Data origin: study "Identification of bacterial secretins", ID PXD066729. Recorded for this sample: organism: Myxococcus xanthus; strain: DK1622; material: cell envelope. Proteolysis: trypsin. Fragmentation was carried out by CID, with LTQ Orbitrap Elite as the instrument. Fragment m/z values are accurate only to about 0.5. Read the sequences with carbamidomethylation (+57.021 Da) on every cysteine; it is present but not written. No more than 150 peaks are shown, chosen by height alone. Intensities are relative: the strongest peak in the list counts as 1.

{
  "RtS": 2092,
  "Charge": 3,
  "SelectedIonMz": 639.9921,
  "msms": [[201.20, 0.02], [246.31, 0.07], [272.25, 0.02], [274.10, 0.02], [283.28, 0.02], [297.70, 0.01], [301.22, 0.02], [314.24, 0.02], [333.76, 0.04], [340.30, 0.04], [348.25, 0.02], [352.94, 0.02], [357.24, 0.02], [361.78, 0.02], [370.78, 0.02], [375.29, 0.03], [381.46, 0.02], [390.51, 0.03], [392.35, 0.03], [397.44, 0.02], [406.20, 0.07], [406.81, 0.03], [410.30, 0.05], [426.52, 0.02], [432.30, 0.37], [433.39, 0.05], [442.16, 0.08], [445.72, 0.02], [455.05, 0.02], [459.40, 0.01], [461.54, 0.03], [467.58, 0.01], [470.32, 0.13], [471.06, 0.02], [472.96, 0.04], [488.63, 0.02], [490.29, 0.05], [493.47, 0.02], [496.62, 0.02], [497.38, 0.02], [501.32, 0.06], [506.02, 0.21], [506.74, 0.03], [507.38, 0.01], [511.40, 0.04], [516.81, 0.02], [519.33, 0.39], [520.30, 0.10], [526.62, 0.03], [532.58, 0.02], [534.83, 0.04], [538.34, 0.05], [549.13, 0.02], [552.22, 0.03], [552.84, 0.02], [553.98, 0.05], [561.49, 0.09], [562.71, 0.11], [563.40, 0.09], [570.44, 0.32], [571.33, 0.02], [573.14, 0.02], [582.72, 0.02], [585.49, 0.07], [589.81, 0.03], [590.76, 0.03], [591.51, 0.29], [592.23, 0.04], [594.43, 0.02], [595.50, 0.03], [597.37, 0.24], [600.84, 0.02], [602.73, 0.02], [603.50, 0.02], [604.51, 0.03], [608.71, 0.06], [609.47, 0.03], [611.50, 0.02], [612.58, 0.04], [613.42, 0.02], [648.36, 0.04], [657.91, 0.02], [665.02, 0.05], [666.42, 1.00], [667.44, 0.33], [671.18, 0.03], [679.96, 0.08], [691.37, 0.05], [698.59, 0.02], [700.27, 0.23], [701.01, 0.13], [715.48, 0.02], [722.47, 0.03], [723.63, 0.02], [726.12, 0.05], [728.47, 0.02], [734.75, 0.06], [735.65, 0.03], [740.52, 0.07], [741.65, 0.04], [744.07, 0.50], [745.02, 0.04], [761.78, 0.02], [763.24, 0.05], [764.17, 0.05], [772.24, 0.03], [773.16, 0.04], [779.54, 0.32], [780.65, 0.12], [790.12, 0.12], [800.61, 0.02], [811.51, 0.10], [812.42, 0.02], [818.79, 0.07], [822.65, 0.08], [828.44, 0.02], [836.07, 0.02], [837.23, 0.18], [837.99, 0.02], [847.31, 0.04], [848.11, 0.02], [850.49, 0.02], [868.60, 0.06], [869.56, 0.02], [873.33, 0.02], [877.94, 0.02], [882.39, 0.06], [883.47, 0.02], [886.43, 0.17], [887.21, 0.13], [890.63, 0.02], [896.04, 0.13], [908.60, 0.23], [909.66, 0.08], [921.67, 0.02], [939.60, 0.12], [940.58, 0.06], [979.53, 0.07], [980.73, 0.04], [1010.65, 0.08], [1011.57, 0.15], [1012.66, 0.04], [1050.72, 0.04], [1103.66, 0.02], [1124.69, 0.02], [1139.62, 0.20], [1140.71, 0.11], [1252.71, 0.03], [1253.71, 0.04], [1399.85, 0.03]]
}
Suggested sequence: GAPGGPTTTQAAELFSGEVK
Probability correct: 0.99
Calculated monoisotopic mass: 1916.9480 Da; Explained intensity: 57%; Bonds covered: 13 of 19; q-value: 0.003; Peptide ends: one end was not made by the enzyme
Peak labels: 246.31 y2 | 283.28 b4 | 340.30 b5 | 375.29 y3 | 432.30 y4 | 433.39 y4 M+1 | 470.32 b11++ | 501.32 y5-H2O | 506.02 b12++ | 519.33 y5 | 538.34 b7 | 561.49 b13-H2O++ | 570.44 b13++ | 666.42 y6 | 667.44 y6 M+1 | 700.27 b15++ | 740.52 b9 | 744.07 b16++ | 779.54 y7 | 780.65 y7 M+1 | 790.12 y15++ | 837.23 b18++ | 868.60 b10 | 869.56 b10 M+1 | 886.43 b19++ or y18-H2O++ | 908.60 y8 | 909.66 y8 M+1 | 939.60 b11 | 940.58 b11 M+1 | 979.53 y9 | 980.73 y9 M+1 | 1010.65 b12 | 1050.72 y10 | 1139.62 b13 | 1140.71 b13 M+1 | 1252.71 b14 | 1399.85 b15